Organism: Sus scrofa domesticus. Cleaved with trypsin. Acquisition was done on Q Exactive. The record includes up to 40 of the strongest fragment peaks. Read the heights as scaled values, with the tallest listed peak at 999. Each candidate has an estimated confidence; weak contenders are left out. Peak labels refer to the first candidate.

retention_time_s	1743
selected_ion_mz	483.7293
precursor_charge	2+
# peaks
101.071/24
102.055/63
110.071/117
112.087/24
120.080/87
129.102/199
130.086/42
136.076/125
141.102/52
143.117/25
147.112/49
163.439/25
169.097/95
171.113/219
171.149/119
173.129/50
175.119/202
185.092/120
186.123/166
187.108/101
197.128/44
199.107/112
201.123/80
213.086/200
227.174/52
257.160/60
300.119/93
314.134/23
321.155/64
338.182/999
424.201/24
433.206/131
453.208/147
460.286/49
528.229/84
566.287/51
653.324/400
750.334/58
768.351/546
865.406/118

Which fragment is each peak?
imm. R-NH3 112.087 | imm. Y 136.076 | a2 171.113 | internal SI-CO 173.129 | y1 175.119 | internal PD-CO 185.092 | b2 199.107 | internal SI 201.123 | internal PD 213.086 | internal PDS 300.119 | b3 314.134 | y2-NH3 321.155 | y2 338.182 | y7-H2O++ 424.201 | y7++ 433.206 | y3 453.208 | internal PDSID 528.229 | y4 566.287 | y5 653.324 | y6-H2O 750.334 | y6 768.351 | y7 865.406

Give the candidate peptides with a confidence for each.
1. TPDSIDYR 0.99

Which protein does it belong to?
Cathepsin K (CTSK, Q9GLE3), residues 116 to 123 (shared; other genes: 2).

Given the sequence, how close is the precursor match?
Expected m/z 483.7300; deviation -1.4 ppm.

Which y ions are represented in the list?
y1, y2, y3, y4, y5, y6 and y7.